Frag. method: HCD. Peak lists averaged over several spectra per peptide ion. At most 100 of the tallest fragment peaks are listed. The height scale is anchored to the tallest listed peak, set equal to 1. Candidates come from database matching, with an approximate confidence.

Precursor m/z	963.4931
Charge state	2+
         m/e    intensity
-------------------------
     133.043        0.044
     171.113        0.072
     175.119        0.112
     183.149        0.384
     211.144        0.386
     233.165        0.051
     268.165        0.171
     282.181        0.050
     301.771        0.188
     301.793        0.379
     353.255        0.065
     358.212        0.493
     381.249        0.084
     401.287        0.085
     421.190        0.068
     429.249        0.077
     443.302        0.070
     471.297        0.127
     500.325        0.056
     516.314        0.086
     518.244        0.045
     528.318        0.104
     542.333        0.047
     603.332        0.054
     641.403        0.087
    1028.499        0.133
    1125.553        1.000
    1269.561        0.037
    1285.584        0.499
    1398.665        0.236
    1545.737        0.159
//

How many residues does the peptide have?
A total of 17 residues.

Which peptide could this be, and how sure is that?
VAPIFIC[Carbamidomethyl]PPNADDDLLR (confident)

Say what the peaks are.
y1 at 175.119, y3 at 401.287, y4 at 516.314, y9 at 1028.499, y10 at 1125.553, y11 at 1285.584, y12 at 1398.665, y13 at 1545.737, b2 at 171.113, b3 at 268.165, b4 at 381.249, b5 at 528.318, b6 at 641.403, a4 at 353.255, a5 at 500.325, int PI-CO at 183.149, int PI at 211.144, int API at 282.181, int PIF at 358.212, int FIC[Carbamidomethyl] at 421.190, int APIF at 429.249, int PIFI at 471.297, int FIC[Carbamidomethyl]P at 518.244, C(cam) immonium at 133.043

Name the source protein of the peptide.
Tryptophan synthase alpha chain (trpA, P0A877), residues 148 to 164.